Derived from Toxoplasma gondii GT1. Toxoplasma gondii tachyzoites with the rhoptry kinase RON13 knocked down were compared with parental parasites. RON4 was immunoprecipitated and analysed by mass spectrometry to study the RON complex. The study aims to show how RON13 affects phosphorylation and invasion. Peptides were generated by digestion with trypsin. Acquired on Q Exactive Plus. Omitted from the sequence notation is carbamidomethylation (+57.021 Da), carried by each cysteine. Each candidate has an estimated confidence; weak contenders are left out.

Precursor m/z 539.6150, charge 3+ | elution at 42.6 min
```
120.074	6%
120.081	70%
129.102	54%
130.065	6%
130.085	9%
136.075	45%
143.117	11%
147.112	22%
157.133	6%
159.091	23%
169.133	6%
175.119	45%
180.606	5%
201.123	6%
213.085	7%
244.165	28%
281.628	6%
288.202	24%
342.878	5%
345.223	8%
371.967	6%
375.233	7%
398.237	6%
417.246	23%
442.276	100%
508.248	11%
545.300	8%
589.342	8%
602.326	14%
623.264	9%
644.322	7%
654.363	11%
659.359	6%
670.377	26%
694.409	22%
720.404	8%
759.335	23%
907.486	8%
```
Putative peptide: TTGEAYVQLPDPGLR
Confidence: 0.90
Modifications: none
Elemental formula: C71H113N19O24
Calculated mass: 1615.8206 Da
Explained intensity: 35%
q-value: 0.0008
Species: Toxoplasma gondii
Neutral mass: 1615.823 Da
Residues the ladder does not order: T1-Y6, V7-L9, P10-D11
Explained peaks: 136.075 is imm Y; 175.119 is y1+; 288.202 is y2+; 345.223 is y3+; 442.276 is y4+; 623.264 is b6+; 654.363 is y6+